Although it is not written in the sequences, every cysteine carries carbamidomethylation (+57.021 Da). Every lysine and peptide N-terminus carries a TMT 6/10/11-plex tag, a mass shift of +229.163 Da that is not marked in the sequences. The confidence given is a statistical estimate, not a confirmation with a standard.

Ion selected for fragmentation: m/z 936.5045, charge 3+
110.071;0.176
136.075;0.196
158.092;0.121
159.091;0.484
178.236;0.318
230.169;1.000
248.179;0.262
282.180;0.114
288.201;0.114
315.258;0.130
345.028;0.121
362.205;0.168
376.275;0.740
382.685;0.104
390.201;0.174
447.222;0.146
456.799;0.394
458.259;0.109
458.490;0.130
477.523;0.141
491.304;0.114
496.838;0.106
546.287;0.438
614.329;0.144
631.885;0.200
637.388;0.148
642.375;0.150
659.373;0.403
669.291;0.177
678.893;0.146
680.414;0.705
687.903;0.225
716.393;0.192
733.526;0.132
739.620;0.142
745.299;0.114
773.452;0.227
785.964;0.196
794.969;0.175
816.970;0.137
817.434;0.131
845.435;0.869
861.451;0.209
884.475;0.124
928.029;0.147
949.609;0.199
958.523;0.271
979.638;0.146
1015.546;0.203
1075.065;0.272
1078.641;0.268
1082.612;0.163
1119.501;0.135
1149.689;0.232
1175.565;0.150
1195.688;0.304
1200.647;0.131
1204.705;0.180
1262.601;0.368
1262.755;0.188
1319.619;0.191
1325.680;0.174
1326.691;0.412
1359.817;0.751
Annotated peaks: 230.169 -> intact tag | 845.435 -> b6 | 1359.817 -> y8 | 376.275 -> y1 | 680.414 -> y8++ | 159.091 -> imm W | 546.287 -> b3 | 659.373 -> b4 | 1262.601 -> b10 | 1075.065 -> y15++ | 958.523 -> b7 | 1078.641 -> y5 | 1149.689 -> y6 | 773.452 -> y9++ | 1015.546 -> b8 | 631.885 -> y7++ | 949.609 -> y4 | 716.393 -> b5 | 1262.755 -> y7 | 390.201 -> b1 | 362.205 -> a1 | 1175.565 -> b9 | 447.222 -> b2 | 816.970 -> y10++ | 733.526 -> y2 | 1200.647 -> y18-H2O++ | 282.180 -> internal PLA
Interpretation: CGVIGEIGCSWPLAESEKK, 0.99
Calculated mass: 2806.4966 Da
Intensity explained: 59%
Protein: N-acetyltaurine hydrolase (PTER, A0ABI7YS32)
Species: Felis catus
Neutral mass: 2806.492 Da
Order taken from the database: S16-E17

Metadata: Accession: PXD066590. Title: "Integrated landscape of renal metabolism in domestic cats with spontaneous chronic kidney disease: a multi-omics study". This sample is of Felis catus origin. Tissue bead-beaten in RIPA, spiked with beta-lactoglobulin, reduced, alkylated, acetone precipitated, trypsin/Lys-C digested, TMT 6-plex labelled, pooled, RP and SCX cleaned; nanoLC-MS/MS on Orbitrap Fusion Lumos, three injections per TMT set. Recorded for this sample: material: kidney cortex. Enzyme: trypsin. MS instrument: Orbitrap Fusion Lumos.